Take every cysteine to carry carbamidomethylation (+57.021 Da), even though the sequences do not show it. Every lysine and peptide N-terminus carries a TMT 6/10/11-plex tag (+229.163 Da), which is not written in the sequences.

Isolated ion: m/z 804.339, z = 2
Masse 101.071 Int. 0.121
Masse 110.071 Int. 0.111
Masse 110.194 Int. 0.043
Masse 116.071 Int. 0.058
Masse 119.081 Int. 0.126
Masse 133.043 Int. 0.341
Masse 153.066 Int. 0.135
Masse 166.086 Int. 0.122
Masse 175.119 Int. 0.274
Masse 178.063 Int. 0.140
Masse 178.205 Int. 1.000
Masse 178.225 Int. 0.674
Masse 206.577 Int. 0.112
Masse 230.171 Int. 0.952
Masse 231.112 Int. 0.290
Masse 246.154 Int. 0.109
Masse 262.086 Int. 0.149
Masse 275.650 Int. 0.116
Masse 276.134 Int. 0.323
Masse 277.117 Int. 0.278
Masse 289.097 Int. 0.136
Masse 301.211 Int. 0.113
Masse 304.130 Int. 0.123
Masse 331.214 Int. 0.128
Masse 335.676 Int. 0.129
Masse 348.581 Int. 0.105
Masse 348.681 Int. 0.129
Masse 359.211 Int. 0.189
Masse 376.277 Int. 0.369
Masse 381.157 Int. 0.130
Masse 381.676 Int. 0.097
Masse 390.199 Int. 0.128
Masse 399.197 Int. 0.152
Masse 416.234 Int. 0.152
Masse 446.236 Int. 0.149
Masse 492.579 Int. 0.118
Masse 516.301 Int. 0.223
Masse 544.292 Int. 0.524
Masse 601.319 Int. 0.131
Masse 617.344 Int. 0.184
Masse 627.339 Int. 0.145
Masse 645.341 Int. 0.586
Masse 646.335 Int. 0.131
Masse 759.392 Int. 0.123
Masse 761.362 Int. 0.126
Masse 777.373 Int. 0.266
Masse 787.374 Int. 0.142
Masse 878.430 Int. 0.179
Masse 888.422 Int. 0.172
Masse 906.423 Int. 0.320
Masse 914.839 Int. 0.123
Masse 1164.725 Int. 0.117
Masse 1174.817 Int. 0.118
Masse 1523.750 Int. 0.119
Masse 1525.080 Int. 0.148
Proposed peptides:
1. EGQTCTM(ox)TCQF (99%)
Modified residues: oxidation on M7 | Intensity explained: 40% | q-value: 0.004 | Species: Mus musculus | Cleavage: one end was not made by the enzyme
Identified fragments: 230.17 (whole tag) | 645.34 (b4) | 544.29 (b3) | 133.04 (imm(C(cam))) | 276.13 (y2-H2O) | 906.42 (b6) | 277.12 (y2-NH3) | 516.30 (a3) | 359.21 (b1) | 617.34 (a4) | 878.43 (a6) | 416.23 (b2) | 331.21 (a1) | 166.09 (y1) | 101.07 (imm(Q))

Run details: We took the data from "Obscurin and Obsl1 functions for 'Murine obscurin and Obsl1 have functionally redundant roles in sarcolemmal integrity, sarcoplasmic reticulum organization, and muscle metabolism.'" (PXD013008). Sample: Mus musculus. Recorded for this sample: run type: fraction series; material: tibialis anterior muscle. The protease used was trypsin. Tandem mass spectra were obtained on LTQ Orbitrap Elite by means of HCD fragmentation.